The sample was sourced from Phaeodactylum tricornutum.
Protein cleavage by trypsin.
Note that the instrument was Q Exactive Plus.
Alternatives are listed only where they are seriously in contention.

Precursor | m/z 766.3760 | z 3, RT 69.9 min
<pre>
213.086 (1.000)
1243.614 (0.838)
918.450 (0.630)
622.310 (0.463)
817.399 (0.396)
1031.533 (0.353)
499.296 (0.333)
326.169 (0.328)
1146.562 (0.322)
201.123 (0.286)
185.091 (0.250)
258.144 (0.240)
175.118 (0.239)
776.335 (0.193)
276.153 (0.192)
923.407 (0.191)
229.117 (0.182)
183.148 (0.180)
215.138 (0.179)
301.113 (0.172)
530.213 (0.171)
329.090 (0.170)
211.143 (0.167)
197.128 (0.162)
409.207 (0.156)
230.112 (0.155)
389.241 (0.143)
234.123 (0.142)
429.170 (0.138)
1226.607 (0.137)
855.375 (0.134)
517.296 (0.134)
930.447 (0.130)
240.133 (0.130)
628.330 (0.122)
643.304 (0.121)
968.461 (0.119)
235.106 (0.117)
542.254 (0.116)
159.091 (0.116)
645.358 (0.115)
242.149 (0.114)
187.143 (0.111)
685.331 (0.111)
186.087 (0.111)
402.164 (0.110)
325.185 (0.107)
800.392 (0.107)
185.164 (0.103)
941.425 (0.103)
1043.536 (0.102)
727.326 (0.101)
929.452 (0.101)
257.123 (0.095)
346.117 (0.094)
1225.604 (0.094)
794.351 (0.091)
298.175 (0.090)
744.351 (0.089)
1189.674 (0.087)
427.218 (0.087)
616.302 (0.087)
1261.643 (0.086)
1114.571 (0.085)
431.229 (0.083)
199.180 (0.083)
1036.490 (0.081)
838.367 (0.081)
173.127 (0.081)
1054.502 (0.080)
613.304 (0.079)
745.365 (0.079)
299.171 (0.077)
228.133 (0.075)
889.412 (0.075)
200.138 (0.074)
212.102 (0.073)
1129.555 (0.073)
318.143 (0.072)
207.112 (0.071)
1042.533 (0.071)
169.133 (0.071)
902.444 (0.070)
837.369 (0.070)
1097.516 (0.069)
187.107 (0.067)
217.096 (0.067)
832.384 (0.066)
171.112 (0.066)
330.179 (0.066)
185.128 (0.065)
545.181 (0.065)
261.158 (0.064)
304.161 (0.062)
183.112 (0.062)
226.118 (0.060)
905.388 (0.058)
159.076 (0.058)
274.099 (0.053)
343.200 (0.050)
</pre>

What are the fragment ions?
276.153 y2 +EK; 389.241 y3 +I; 517.296 y4 +Q; 645.358 y5 +Q; 817.399 y6 +D[+57.0215]; 409.207 y6 2+; 918.450 y7 +T; 1031.533 y8 +L; 1146.562 y9 +D; 1243.614 y10 +P; 622.310 y10 2+; 215.138 b2 +LT; 343.200 b3 +Q; 794.351 b7; 941.425 b8 +F; 1054.502 b9 +L; 258.144 y2-H2O; 499.296 y4-H2O; 628.330 y5-NH3; 1225.604 y10-H2O; 1226.607 y10-NH3; 613.304 y10-H2O 2+; 197.128 b2-H2O; 325.185 b3-H2O; 326.169 b3-NH3; 776.335 b7-H2O; 923.407 b8-H2O; 1036.490 b9-H2O; 187.143 a2; 183.148 internal-LP-CO; 185.091 internal-PD-CO; 186.087 internal-QG; 201.123 internal-DL-CO; 207.112 internal-FS-CO; 211.143 internal-LP; 212.102 internal-TQ-H2O; 213.086 internal-PD; 217.096 internal-FS-H2O; 229.117 internal-DL; 230.112 internal-TQ; 235.106 internal-FS; 242.149 internal-QI; 257.123 internal-QQ; 261.158 internal-FL; 301.113 internal-D[+57.0215]Q; 346.117 internal-QGC[+57.0215]; 402.164 internal-TD[+57.0215]Q; 427.218 internal-PDLT; 429.170 internal-D[+57.0215]QQ; 542.254 internal-D[+57.0215]QQI; 727.326 internal-PDLTD[+57.0215]Q

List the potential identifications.
- LTQGC[+57.0215]FSFLPDLTD[+57.0215]QQIEK, strong, 90%

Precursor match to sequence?
Error +0.7 ppm vs. calculated m/z 766.3755.